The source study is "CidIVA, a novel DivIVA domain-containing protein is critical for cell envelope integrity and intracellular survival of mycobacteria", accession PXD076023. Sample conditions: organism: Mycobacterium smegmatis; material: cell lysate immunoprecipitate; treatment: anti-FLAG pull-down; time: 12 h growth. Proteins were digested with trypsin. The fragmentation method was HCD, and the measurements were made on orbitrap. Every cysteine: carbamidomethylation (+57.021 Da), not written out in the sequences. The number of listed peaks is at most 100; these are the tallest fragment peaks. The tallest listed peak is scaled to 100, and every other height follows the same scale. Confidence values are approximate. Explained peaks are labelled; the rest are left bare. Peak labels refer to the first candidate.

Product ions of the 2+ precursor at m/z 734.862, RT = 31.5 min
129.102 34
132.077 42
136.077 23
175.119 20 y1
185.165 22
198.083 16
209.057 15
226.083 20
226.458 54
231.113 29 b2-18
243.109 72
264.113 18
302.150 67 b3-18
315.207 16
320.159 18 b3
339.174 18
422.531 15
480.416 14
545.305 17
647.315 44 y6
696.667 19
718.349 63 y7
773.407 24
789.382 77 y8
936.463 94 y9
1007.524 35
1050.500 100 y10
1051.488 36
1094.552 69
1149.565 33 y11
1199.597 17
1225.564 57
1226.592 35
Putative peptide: FTAVNFAAGSEQAR
Reliability: 99%
Modified residues: none; Formula: C64H97N19O21; Intensity explained: 44%; Measured neutral mass: 1467.709 Da; Order not fixed by the main ion series: F1-A3, G9-A13